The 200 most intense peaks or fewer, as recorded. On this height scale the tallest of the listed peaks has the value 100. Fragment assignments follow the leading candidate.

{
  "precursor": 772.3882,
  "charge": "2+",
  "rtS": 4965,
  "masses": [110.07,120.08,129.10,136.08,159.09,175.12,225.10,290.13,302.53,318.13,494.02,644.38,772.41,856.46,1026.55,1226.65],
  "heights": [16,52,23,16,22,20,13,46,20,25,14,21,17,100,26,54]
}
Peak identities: 856.46: y8+ | 1226.65: y12+ | 290.13: a2+ | 1026.55: y10+ | 318.13: b2+ | 159.09: immonium W | 644.38: y6+ | 175.12: y1+
First choice: MWAEGLPDEVAGLR (0.90)
Modifications: none
Chemical formula: C68H106N18O21S
Share of listed intensity explained: 65%

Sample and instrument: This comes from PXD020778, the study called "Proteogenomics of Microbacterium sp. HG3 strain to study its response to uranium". The sample under study is from Microbacterium sp. Sample details: strain: HG3. For digestion, trypsin was used. The instrument was Q Exactive HF.